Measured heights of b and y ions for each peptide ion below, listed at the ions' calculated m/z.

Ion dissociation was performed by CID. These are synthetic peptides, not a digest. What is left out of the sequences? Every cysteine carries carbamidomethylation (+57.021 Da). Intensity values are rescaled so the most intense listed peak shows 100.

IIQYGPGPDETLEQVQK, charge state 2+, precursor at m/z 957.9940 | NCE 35
275.171	1	y2
355.234	11	b3
374.240	5	y3
502.298	13	y4
518.297	9	b4
545.275	1	y9++
575.319	15	b5
593.801	1	y10++
622.312	2	y11++
631.341	10	y5
670.838	13	y12++
672.372	2	b6
699.349	15	y13++
729.393	6	b7
744.425	12	y6
780.881	35	y14++
826.446	5	b8
844.910	57	y15++
901.452	3	y16++
941.473	7	b9
974.515	7	y8
1070.515	3	b10
1089.542	1	y9
1171.563	5	b11
1186.595	14	y10
1243.616	6	y11
1284.647	10	b12
1340.669	100	y12
1397.691	60	y13
1413.690	17	b13
1541.748	7	b14
1560.754	20	y14
1640.817	5	b15
1688.813	2	y15
1768.875	5	b16
1801.897	1	y16

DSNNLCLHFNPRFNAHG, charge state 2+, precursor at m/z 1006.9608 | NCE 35
284.135	1	y3
317.109	1	b3
398.178	1	y4
431.152	3	b4
530.260	1	y9++
544.236	5	b5
545.247	5	y5
551.243	1	b9++
598.789	3	y10++
608.264	1	b10++
655.331	1	y11++
701.348	5	y6
704.267	2	b6
735.346	10	y12++
791.888	7	y13++
798.401	58	y7
808.375	2	b13++
817.351	5	b7
848.910	7	y14++
865.397	9	b14++
900.915	6	b15++
905.931	7	y15++
912.443	47	y8
949.447	100	y16++
954.410	25	b8
969.445	62	b16++
1059.512	38	y9
1101.478	27	b9
1196.571	45	y10
1215.521	29	b10
1309.655	14	y11
1312.574	2	b11
1468.675	4	b12
1469.686	13	y12
1582.770	1	y13
1615.743	2	b13
1696.812	1	y14
1729.786	2	b14
1800.823	4	b15

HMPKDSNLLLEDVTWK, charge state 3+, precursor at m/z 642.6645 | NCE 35
267.158	1	y4++
269.107	35	b2
305.144	1	b5++
333.192	4	y2
348.660	2	b6++
366.159	1	b3
389.193	1	y6++
405.682	2	b7++
434.240	8	y3
445.735	4	y7++
462.224	12	b8++
494.254	2	b4
502.277	2	y8++
518.766	44	b9++
533.308	15	y4
558.819	1	y9++
575.308	25	b10++
609.281	10	b5
648.335	9	y5
659.356	1	y11++
696.313	2	b6
697.343	18	b12++
716.870	1	y12++
746.877	6	b13++
777.378	61	y6
780.917	3	y13++
797.401	9	b14++
810.356	5	b7
829.443	78	y14++
890.440	100	b15++
890.462	100	y7
894.964	29	y15++
923.440	7	b8
1003.546	38	y8
1036.524	6	b9
1116.630	3	y9
1149.609	1	b10
1230.673	1	y10
1278.651	1	b11
1317.705	1	y11
1393.678	1	b12
1432.732	1	y12

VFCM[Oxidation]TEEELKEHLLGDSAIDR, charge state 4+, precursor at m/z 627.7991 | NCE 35
202.119	1	y3++
247.144	17	b2
281.153	1	y5++
290.146	2	y2
338.667	1	y6++
366.196	1	y10+++
367.177	1	y7++
403.230	9	y3
407.175	5	b3
409.211	3	y11+++
423.719	8	y8++
474.267	8	y4
480.261	3	y9++
489.604	10	y13+++
517.227	5	b12+++
532.618	3	y14+++
548.791	5	y10++
554.210	6	b4
554.922	20	b13+++
561.299	14	y5
575.632	6	y15+++
592.616	18	b14+++
611.623	10	b15+++
613.312	14	y11++
618.646	19	y16+++
642.286	3	b10++
649.966	15	b16+++
652.329	12	y17+++
655.258	4	b5
676.326	11	y6
677.360	12	y12++
701.341	29	y18+++
702.655	13	b18+++
706.807	2	b11++
733.348	69	y7
740.350	2	b19+++
775.337	31	b12++
778.692	3	b20+++
784.300	4	b6
798.423	8	y14++
803.707	100	y20+++
831.879	9	b13++
846.432	23	y8
862.944	4	y15++
888.421	2	b14++
913.343	3	b7
916.932	2	b15++
927.466	3	y16++
959.516	2	y9
1017.961	2	b17++
1042.386	4	b8
1096.575	1	y10
1131.522	1	y19++
1155.470	1	b9
1225.617	1	y11
1353.712	1	y12
1412.607	1	b11
1549.666	1	b12

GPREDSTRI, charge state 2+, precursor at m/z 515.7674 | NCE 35
155.081	1	b2
220.616	1	b4++
278.130	1	b5++
288.203	2	y2
311.183	5	b3
372.170	1	b7++
389.251	4	y3
438.730	10	y7++
440.225	8	b4
450.220	93	b8++
476.283	96	y4
487.257	3	y8++
555.252	100	b5
591.310	10	y5
642.284	5	b6
720.352	16	y6
743.332	9	b7
876.453	1	y7

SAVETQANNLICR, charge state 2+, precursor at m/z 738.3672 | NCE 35
258.145	9	b3
335.150	82	y2
387.187	15	b4
395.205	1	y6++
430.724	1	y7++
448.234	82	y3
488.235	16	b5
494.753	2	y8++
545.277	6	y9++
561.318	45	y4
609.798	33	y10++
616.294	29	b6
659.333	53	y11++
675.361	41	y5
687.331	33	b7
694.851	5	y12++
789.404	84	y6
801.374	14	b8
860.441	100	y7
915.417	18	b9
988.499	57	y8
1028.501	51	b10
1089.547	51	y9
1141.585	57	b11
1218.590	20	y10
1301.615	23	b12
1317.658	1	y11

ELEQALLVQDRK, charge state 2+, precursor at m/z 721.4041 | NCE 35
243.134	5	b2
303.214	58	y2
372.177	7	b3
418.241	20	y3
436.272	1	y7++
500.235	7	b4
535.819	27	y9++
546.299	70	y4
571.272	18	b5
600.341	32	y10++
645.368	92	y5
656.883	43	y11++
684.356	30	b6
758.452	100	y6
797.440	27	b7
871.536	70	y7
896.509	32	b8
942.573	59	y8
1024.567	5	b9
1070.632	18	y9
1139.594	24	b10
1199.674	11	y10
1295.695	15	b11

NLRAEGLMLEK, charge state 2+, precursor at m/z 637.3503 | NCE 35
228.134	1	b2
276.155	16	y2
317.186	1	y5++
321.172	1	b6++
345.696	1	y6++
377.714	2	b7++
384.235	8	b3
389.239	22	y3
410.218	1	y7++
443.234	7	b8++
455.272	4	b4
499.776	7	b9++
520.280	20	y4
523.787	10	y9++
564.298	6	b10++
580.329	13	y10++
584.315	32	b5
633.364	1	y5
641.337	2	b6
690.385	26	y6
754.421	49	b7
819.428	5	y7
885.461	100	b8
890.465	15	y8
998.545	90	b9
1046.566	3	y9
1127.588	86	b10
1159.650	1	y10

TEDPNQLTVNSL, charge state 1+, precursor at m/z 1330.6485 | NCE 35
432.245	1	y4
443.177	1	b4
533.293	1	y5
557.220	1	b5
646.377	2	y6
685.279	9	b6
774.436	4	y7
798.363	47	b7
888.479	1	y8
899.411	27	b8
985.531	37	y9
998.479	100	b9
1100.558	20	y10
1112.522	31	b10
1199.554	38	b11
1229.601	1	y11

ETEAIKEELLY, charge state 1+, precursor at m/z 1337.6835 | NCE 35
408.249	1	y3
431.177	3	b4
537.292	1	y4
544.261	7	b5
666.334	2	y5
672.356	6	b6
794.429	14	y6
801.399	11	b7
907.513	4	y7
930.441	20	b8
978.551	3	y8
1043.526	40	b9
1107.593	1	y9
1156.610	100	b10
1208.641	3	y10

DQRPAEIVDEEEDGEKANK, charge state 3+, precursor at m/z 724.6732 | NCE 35
244.093	6	b2
249.127	1	b4++
261.156	10	y2
295.169	1	y5++
323.680	45	y6++
332.193	24	y3
349.167	4	b6++
381.193	11	y7++
400.194	19	b3
405.709	12	b7++
445.714	19	y8++
455.243	14	b8++
460.288	32	y4
497.247	2	b4
510.236	22	y9++
512.757	9	b9++
568.284	14	b5
574.757	49	y10++
577.278	16	b10++
589.330	9	y5
632.270	39	y11++
641.799	10	b11++
646.352	67	y6
681.805	32	y12++
697.326	87	b6
706.320	18	b12++
738.347	13	y13++
761.379	60	y7
763.834	14	b13++
792.345	9	b14++
802.868	2	y14++
810.410	96	b7
838.386	4	y15++
856.866	17	b15++
886.913	43	y16++
890.421	81	y8
909.479	100	b8
920.913	10	b16++
956.432	82	b17++
964.963	16	y17++
1013.453	78	b18++
1019.464	35	y9
1024.506	59	b9
1148.507	15	y10
1153.548	27	b10
1263.534	35	y11
1282.591	14	b11
1362.602	6	y12
1411.634	11	b12
1475.686	1	y13
1526.661	15	b13
1583.682	1	b14
1604.729	1	y14
1712.725	5	b15

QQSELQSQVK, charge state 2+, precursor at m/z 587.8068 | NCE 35
246.181	10	y2
257.124	6	b2
295.169	1	y5++
344.156	2	b3
351.711	1	y6++
374.240	7	y3
416.232	1	y7++
459.748	12	y8++
461.272	100	y4
473.199	3	b4
523.777	4	y9++
586.283	1	b5
589.330	1	y5
702.414	63	y6
714.342	3	b6
801.374	1	b7
831.457	13	y7
918.489	39	y8
929.432	2	b8
1028.501	3	b9
1046.548	1	y9

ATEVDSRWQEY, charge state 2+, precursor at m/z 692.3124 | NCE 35
302.135	4	b3
311.124	7	y2
380.185	1	b7++
391.185	1	y5++
401.203	6	b4
434.701	1	y6++
439.182	5	y3
473.225	1	b8++
492.215	1	y7++
516.230	8	b5
537.254	7	b9++
541.749	1	y8++
601.775	100	b10++
603.262	3	b6
606.270	5	y9++
625.262	13	y4
656.794	2	y10++
759.363	23	b7
781.363	4	y5
868.395	11	y6
945.442	20	b8
983.422	20	y7
1073.501	42	b9
1082.490	8	y8
1202.544	6	b10
1211.533	3	y9
1312.580	1	y10

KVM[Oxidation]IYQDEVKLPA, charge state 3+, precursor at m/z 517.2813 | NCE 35
187.108	14	y2
188.107	1	b3++
228.171	3	b2
264.181	1	y5++
300.192	5	y3
326.180	4	b5++
328.703	2	y6++
375.206	7	b3
386.216	7	y7++
390.210	16	b6++
428.287	17	y4
447.723	12	b7++
450.245	7	y8++
488.290	20	b4
512.244	1	b8++
527.355	30	y5
531.777	4	y9++
561.779	10	b9++
588.319	2	y10++
625.826	12	b10++
651.353	16	b5
656.398	10	y6
661.837	1	y11++
682.368	100	b11++
711.371	1	y12++
730.895	2	b12++
771.425	20	y7
779.412	11	b6
894.439	5	b7
899.483	1	y8
1023.482	3	b8
1122.550	2	b9
1250.645	1	b10